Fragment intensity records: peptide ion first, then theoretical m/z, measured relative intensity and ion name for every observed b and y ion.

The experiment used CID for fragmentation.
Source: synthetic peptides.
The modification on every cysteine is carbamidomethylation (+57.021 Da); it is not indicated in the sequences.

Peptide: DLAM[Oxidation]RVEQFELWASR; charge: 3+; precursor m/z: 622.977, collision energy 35
674.832=100.0 <b11(2+)>
519.267=78.0 <y4>
632.352=44.0 <y5>
767.872=44.0 <b12(2+)>
803.390=41.0 <b13(2+)>
333.188=30.0 <y3>
553.769=30.0 <b9(2+)>
819.906=24.0 <y13(2+)>
846.906=14.0 <b14(2+)>
761.394=13.0 <y6>
262.151=12.0 <y2>
480.234=11.0 <b8(2+)>
959.461=11.0 <b8>
908.462=9.0 <y7>
603.292=8.0 <b5>
784.388=8.0 <y12(2+)>
831.403=8.0 <b7>
316.679=6.0 <y5(2+)>
454.735=6.0 <y7(2+)>
229.118=5.0 <b2>
702.360=5.0 <b6>
1235.573=5.0 <b10>
1348.657=5.0 <b11>
416.205=4.0 <b7(2+)>
518.764=4.0 <y8(2+)>
583.285=4.0 <y9(2+)>
710.870=3.0 <y11(2+)>
260.137=2.0 <y4(2+)>
300.155=2.0 <b3>
876.448=2.0 <y14(2+)>
1036.521=2.0 <y8>
1106.530=2.0 <b9>
381.201=1.0 <y6(2+)>

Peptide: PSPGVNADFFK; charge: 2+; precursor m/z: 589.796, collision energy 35
497.753=100.0 <y9(2+)>
994.499=35.0 <y9>
552.278=12.0 <b6>
541.269=11.0 <y10(2+)>
741.357=9.0 <y6>
738.342=8.0 <b8>
185.092=7.0 <b2>
441.250=7.0 <y3>
556.277=7.0 <y4>
897.446=5.0 <y8>
438.235=4.0 <b5>
840.425=4.0 <y7>
623.315=3.0 <b7>
627.314=3.0 <y5>
294.181=2.0 <y2>
339.166=2.0 <b4>
371.182=2.0 <y6(2+)>
420.716=2.0 <y7(2+)>
885.410=2.0 <b9>
1032.479=2.0 <b10>
1081.531=2.0 <y10>
282.145=1.0 <b3>
449.227=1.0 <y8(2+)>

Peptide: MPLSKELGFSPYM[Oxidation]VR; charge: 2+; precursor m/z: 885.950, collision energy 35
972.461=100.0 <y8>
799.438=63.0 <b7>
768.371=61.6 <y6>
1085.545=57.5 <y9>
681.339=52.1 <y5>
1003.528=50.7 <b9>
1214.587=50.7 <y10>
856.460=43.8 <b8>
1090.560=39.7 <b10>
915.439=37.0 <y7>
820.429=31.5 <y14(2+)>
715.361=27.4 <y12(2+)>
686.354=26.0 <b6>
557.312=21.9 <b5>
342.185=19.2 <b3>
771.903=19.2 <y13(2+)>
1429.714=16.4 <y12>
798.894=13.7 <b14(2+)>
1596.780=11.0 <b14>
429.217=9.6 <b4>
1342.682=9.6 <y11>
671.845=6.8 <y11(2+)>
749.359=6.8 <b13(2+)>
502.268=5.5 <b9(2+)>
607.797=5.5 <y10(2+)>
421.223=4.1 <y3>
428.733=4.1 <b8(2+)>
458.223=4.1 <y7(2+)>
486.734=4.1 <y8(2+)>
675.842=4.1 <b12(2+)>
274.187=2.7 <y2>
543.276=2.7 <y9(2+)>
584.286=2.7 <y4>
594.310=2.7 <b11(2+)>
1497.712=2.7 <b13>
400.223=1.4 <b7(2+)>
545.784=1.4 <b10(2+)>
1350.676=1.4 <b12>
1542.798=1.4 <y13>

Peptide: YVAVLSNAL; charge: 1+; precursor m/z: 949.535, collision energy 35
818.441=100.0 <b8>
616.366=18.0 <y6>
687.404=18.0 <y7>
517.298=17.0 <y5>
546.329=17.0 <b5>
747.404=11.0 <b7>
633.361=7.0 <b6>
433.245=5.0 <b4>
334.176=2.0 <b3>
404.214=1.0 <y4>

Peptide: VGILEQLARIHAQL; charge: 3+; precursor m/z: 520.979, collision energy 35
646.378=100.0 <y11(2+)>
731.430=89.0 <y13(2+)>
702.920=52.0 <y12(2+)>
589.836=46.0 <y10(2+)>
715.417=17.0 <b13(2+)>
512.308=7.0 <b5>
581.341=7.0 <y5>
270.181=6.0 <b3>
468.257=5.0 <y4>
404.743=4.0 <y7(2+)>
383.265=3.0 <b4>
615.870=3.0 <b11(2+)>
651.388=3.0 <b12(2+)>
461.285=2.0 <y8(2+)>
490.798=2.0 <b9(2+)>
331.198=1.0 <y3>
640.366=1.0 <b6>
737.442=1.0 <y6>

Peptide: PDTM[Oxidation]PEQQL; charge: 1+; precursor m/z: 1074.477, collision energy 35
614.314=100.0 <y5>
943.383=54.0 <b8>
815.324=36.0 <b7>
862.398=16.0 <y7>
687.265=15.0 <b6>
461.170=10.0 <b4>
761.350=5.0 <y6>
388.219=2.0 <y3>

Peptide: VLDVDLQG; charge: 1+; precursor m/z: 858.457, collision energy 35
783.425=100.0 <b7>
655.366=72.0 <b6>
542.282=28.0 <b5>
328.187=9.0 <b3>
427.255=8.0 <b4>
432.209=4.0 <y4>
646.304=3.0 <y6>
531.277=2.0 <y5>

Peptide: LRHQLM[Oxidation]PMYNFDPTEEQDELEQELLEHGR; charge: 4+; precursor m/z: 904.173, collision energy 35
1026.479=100.0 <y17(2+)>
781.866=48.0 <b12(2+)>
1027.127=40.0 <y25(3+)>
1083.993=38.0 <y18(2+)>
1157.527=25.0 <y19(2+)>
940.420=24.0 <y23(3+)>
684.655=20.0 <y17(3+)>
724.410=19.0 <y6>
1214.549=17.0 <y20(2+)>
1296.080=16.0 <y21(2+)>
795.429=12.0 <b6>
648.394=10.0 <b5>
593.797=9.0 <b9(2+)>
650.818=9.0 <b10(2+)>
498.242=7.0 <y4>
892.482=7.0 <b7>
989.432=7.0 <y24(3+)>
1115.499=7.0 <y27(3+)>
512.265=6.0 <b8(2+)>
611.326=6.0 <y5>
862.908=6.0 <y14(2+)>
927.429=6.0 <y15(2+)>
981.511=6.0 <y8>
1410.127=6.0 <y23(2+)>
398.218=5.0 <b6(2+)>
612.323=5.0 <y10(2+)>
853.453=5.0 <y7>
864.389=5.0 <y21(3+)>
880.916=5.0 <b14(2+)>
535.310=4.0 <b4>
716.328=4.0 <b17(3+)>
797.684=4.0 <b19(3+)>
830.392=4.0 <b13(2+)>
1023.523=4.0 <b8>
1186.586=4.0 <b9>
369.199=3.0 <y3>
407.251=3.0 <b3>
652.304=3.0 <y16(3+)>
676.844=3.0 <y11(2+)>
722.998=3.0 <y18(3+)>
798.387=3.0 <y13(2+)>
977.953=3.0 <y16(2+)>
1009.959=3.0 <b16(2+)>
1039.483=3.0 <b25(3+)>
1110.554=3.0 <y9>
1196.023=3.0 <b19(2+)>
1562.724=3.0 <b12>
446.745=2.0 <b7(2+)>
618.622=2.0 <y15(3+)>
734.357=2.0 <y12(2+)>
754.670=2.0 <b18(3+)>
835.379=2.0 <b20(3+)>
878.393=2.0 <b21(3+)>
921.079=2.0 <b22(3+)>
1001.788=2.0 <b24(3+)>
1131.501=2.0 <b18(2+)>
1147.191=2.0 <b28(3+)>
1317.086=2.0 <b21(2+)>
1352.680=2.0 <y11>
408.551=1.0 <y10(3+)>
964.093=1.0 <b23(3+)>
1082.497=1.0 <b26(3+)>
1167.533=1.0 <y28(3+)>
1300.629=1.0 <b10>
1445.637=1.0 <b23(2+)>
1447.697=1.0 <b11>
1502.179=1.0 <b24(2+)>

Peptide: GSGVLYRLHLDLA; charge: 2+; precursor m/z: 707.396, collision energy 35
606.859=100.0 <y10(2+)>
662.872=57.0 <b12(2+)>
548.817=27.0 <b10(2+)>
983.542=20.0 <b9>
492.275=12.0 <b9(2+)>
846.483=12.0 <b8>
1000.557=11.0 <y8>
1113.641=8.0 <y9>
568.309=7.0 <y5>
837.494=7.0 <y7>
635.369=6.0 <y11(2+)>
733.399=6.0 <b7>
557.324=5.0 <y9(2+)>
1096.626=5.0 <b10>
681.393=4.0 <y6>
301.151=2.0 <b4>
414.235=2.0 <b5>
431.250=2.0 <y4>
577.298=2.0 <b6>
678.885=2.0 <y12(2+)>
1211.653=1.0 <b11>

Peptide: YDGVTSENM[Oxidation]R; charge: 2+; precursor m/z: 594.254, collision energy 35
753.320=100.0 <y6>
652.272=29.0 <y5>
909.409=20.0 <y8>
435.187=17.0 <b4>
336.119=12.0 <b3>
436.197=12.0 <y3>
279.098=8.0 <b2>
536.235=8.0 <b5>
565.240=8.0 <y4>
455.208=5.0 <y8(2+)>
752.310=3.0 <b7>
852.388=3.0 <y7>
377.163=2.0 <y6(2+)>
512.722=2.0 <y9(2+)>
1013.388=2.0 <b9>
1024.436=1.0 <y9>

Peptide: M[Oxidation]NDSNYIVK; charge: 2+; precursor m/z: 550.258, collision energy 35
838.430=100.0 <y7>
723.404=75.5 <y6>
246.181=44.4 <y2>
359.265=44.4 <y3>
262.086=37.8 <b2>
952.473=31.1 <y8>
953.403=31.1 <b8>
377.113=26.7 <b3>
636.372=24.4 <y5>
464.145=13.3 <b4>
741.251=13.3 <b6>
476.740=11.1 <y8(2+)>
854.335=11.1 <b7>
522.329=8.9 <y4>
578.188=4.4 <b5>
419.719=2.2 <y7(2+)>

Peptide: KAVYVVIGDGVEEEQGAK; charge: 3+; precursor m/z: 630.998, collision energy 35
790.358=100.0 <y7>
872.941=87.0 <b17(2+)>
551.319=53.0 <b11(2+)>
661.315=38.0 <y6>
808.912=29.0 <b15(2+)>
616.294=27.0 <y12(2+)>
773.492=27.0 <b7>
1002.562=24.0 <b10>
615.840=22.0 <b12(2+)>
660.408=22.0 <b6>
680.361=17.0 <b13(2+)>
744.883=16.0 <b14(2+)>
532.273=15.0 <y5>
559.752=15.0 <y11(2+)>
561.340=15.0 <b5>
395.682=12.0 <y7(2+)>
501.785=12.0 <b10(2+)>
1101.630=12.0 <b11>
275.171=11.0 <y3>
837.423=11.0 <b16(2+)>
473.727=10.0 <y9(2+)>
889.426=9.0 <y8>
665.828=8.0 <y13(2+)>
403.230=7.0 <y4>
531.241=7.0 <y10(2+)>
830.513=7.0 <b8>
945.540=7.0 <b9>
946.448=7.0 <y9>
445.217=6.0 <y8(2+)>
462.271=6.0 <b4>
796.894=6.0 <y15(2+)>
1118.496=6.0 <y11>
387.250=5.0 <b7(2+)>
715.362=4.0 <y14(2+)>
1061.475=4.0 <y10>
415.760=3.0 <b8(2+)>
299.208=2.0 <b3>
331.161=2.0 <y6(2+)>
846.428=2.0 <y16(2+)>
881.947=2.0 <y17(2+)>
1230.673=2.0 <b12>
218.150=1.0 <y2>

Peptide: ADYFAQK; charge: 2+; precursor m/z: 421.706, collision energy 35
656.340=100.0 <y5>
187.071=31.0 <b2>
493.277=31.0 <y4>
346.208=20.0 <y3>
328.674=14.0 <y5(2+)>
350.135=11.0 <b3>
696.299=10.0 <b6>
771.367=9.0 <y6>
147.113=8.0 <y1>
497.203=7.0 <b4>
568.240=5.0 <b5>
275.171=4.0 <y2>

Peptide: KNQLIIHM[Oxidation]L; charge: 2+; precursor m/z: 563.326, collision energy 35
497.779=100.0 <b8(2+)>
416.196=96.0 <y3>
529.280=76.0 <y4>
847.515=73.0 <b7>
710.456=72.0 <b6>
997.550=66.0 <y8>
597.372=57.0 <b5>
424.261=52.0 <b7(2+)>
279.137=35.0 <y2>
642.364=32.0 <y5>
755.448=21.0 <y6>
883.507=12.0 <y7>
484.288=11.0 <b4>
243.145=10.0 <b2>
355.732=9.0 <b6(2+)>
499.279=7.0 <y8(2+)>
994.550=4.0 <b8>
371.204=3.0 <b3>
442.257=1.0 <y7(2+)>